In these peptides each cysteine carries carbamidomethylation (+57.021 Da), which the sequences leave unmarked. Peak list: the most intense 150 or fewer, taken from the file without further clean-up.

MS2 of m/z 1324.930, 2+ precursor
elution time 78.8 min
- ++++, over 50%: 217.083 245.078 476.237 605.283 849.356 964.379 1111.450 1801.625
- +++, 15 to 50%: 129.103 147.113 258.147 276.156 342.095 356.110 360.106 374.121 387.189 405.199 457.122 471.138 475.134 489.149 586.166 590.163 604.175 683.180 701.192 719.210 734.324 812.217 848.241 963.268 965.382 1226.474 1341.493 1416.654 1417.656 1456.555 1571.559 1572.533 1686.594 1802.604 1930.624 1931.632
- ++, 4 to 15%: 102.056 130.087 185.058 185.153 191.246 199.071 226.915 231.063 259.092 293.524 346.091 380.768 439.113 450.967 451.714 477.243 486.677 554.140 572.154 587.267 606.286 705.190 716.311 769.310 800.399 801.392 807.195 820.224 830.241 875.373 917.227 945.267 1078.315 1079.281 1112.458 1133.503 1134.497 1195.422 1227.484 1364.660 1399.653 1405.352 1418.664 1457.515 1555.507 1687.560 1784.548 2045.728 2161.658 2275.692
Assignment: DEEDDDEDDDDDDFDDEEAEEK
Confidence in the match: 0.99
Alternatives: n/a
Molecular formula: C101H137N23O61 | Calculated mass: 2647.8325 Da | Share of listed intensity explained: 72% | Cleavages seen: 19 of 21 | From protein: Nucleophosmin (NPM1, P06748) | Protein positions: 168-189 | Species: Homo sapiens | Neutral mass: 2647.845 Da | Residues whose order the peaks leave open: D1-E2
Matched peaks:
147.113	y1
276.156	y2
405.199	y3
476.237	y4
605.283	y5
734.324	y6
849.356	y7
964.379	y8
1111.450	y9
1226.474	y10
1341.493	y11
1571.559	y13
1686.594	y14
1801.625	y15
245.078	b2
374.121	b3
489.149	b4
604.175	b5
719.210	b6
848.241	b7
963.268	b8
1078.315	b9
129.103	y1-H2O
130.087	y1-NH3
258.147	y2-H2O
387.189	y3-H2O
587.267	y5-H2O
716.311	y6-H2O
356.110	b3-H2O
471.138	b4-H2O
586.166	b5-H2O
701.192	b6-H2O
830.241	b7-H2O
945.267	b8-H2O
217.083	a2
231.063	internal DD
259.092	internal EE
342.095	internal EDD-H2O
346.091	internal DDD
360.106	internal EDD
475.134	internal EDDD
102.056	immonium E
477.243	y4 iso1
606.286	y5 iso1
965.382	y8 iso1
1112.458	y9 iso1
1227.484	y10 iso1

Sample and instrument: The sample under study is from Homo sapiens. The sample: strain: HMEC; material: cell line. Peptides were fragmented with HCD.